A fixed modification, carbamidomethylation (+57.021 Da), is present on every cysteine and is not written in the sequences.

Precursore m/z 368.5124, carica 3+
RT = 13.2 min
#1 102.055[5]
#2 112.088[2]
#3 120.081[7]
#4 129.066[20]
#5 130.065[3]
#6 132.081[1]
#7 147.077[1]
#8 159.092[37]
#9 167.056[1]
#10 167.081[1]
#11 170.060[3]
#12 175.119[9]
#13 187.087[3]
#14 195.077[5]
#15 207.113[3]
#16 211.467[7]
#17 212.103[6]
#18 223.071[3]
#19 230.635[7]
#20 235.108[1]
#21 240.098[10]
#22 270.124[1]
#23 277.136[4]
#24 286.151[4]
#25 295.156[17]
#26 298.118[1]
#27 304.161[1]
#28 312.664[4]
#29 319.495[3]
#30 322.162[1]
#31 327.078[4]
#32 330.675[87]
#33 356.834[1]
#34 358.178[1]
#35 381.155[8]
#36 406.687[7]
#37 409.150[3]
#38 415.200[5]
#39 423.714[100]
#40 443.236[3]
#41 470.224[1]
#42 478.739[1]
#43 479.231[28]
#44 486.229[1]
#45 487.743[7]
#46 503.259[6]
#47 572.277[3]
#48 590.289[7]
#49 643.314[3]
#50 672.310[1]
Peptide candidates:
1. EQWAERER - confident
Formula: C46H70N16O16; Precursor mass error: -0.2 ppm; Share of listed intensity explained: 73%; Protein: Apoptotic chromatin condensation inducer in the nucleus (ACIN1, Q9UKV3); Protein positions: 1144-1151; Taxon: Homo sapiens
Annotated peaks:
#1 102.055[5] [a1]
#2 112.088[2] [imm. R-NH3]
#3 120.081[7] [?]
#4 129.066[20] [?]
#5 130.065[3] [?]
#6 132.081[1] [?]
#7 147.077[1] [?]
#8 159.092[37] [imm. W]
#9 167.056[1] [?]
#10 167.081[1] [?]
#11 170.060[3] [?]
#12 175.119[9] [y1]
#13 187.087[3] [?]
#14 195.077[5] [?]
#15 207.113[3] [?]
#16 211.467[7] [?]
#17 212.103[6] [?]
#18 223.071[3] [?]
#19 230.635[7] [y3++]
#20 235.108[1] [?]
#21 240.098[10] [b2-H2O]
#22 270.124[1] [?]
#23 277.136[4] [?]
#24 286.151[4] [y2-H2O]
#25 295.156[17] [y4++]
#26 298.118[1] [?]
#27 304.161[1] [y2]
#28 312.664[4] [?]
#29 319.495[3] [?]
#30 322.162[1] [y5-NH3++]
#31 327.078[4] [?]
#32 330.675[87] [y5++]
#33 356.834[1] [?]
#34 358.178[1] [?]
#35 381.155[8] [?]
#36 406.687[7] [?]
#37 409.150[3] [?]
#38 415.200[5] [y6-NH3++]
#39 423.714[100] [y6++]
#40 443.236[3] [y3-NH3]
#41 470.224[1] [?]
#42 478.739[1] [y7-H2O++]
#43 479.231[28] [y7-NH3++]
#44 486.229[1] [internal AERE]
#45 487.743[7] [y7++]
#46 503.259[6] [?]
#47 572.277[3] [y4-NH3]
#48 590.289[7] [?]
#49 643.314[3] [y5-NH3]
#50 672.310[1] [?]

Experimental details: Origin (species): Homo sapiens. Sample details: strain: U2OS; material: cells; method: Q Exactive HF; fraction: F0. Digestion of the proteins employed trypsin. The spectra were recorded with HCD fragmentation.